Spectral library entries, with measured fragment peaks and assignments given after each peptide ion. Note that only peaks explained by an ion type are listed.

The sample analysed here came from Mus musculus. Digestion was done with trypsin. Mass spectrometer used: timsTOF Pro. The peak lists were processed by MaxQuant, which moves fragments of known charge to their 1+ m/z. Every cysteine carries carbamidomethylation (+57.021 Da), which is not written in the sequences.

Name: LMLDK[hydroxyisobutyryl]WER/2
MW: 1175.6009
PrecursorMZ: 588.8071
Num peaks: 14
217.1353 31 a2
245.1297 31 b2
340.2073 27 b3-H2O
352.6926 34 y4++
358.2146 20 b3
457.7359 22 y6-H2O++
466.7454 48 y6++
490.2367 157 y3
579.8058 61 prec-H2O++
687.3741 24 b5
704.3674 187 y4
932.4838 999 y6
1063.5247 393 y7
1176.6033 800 prec
How sure: highly likely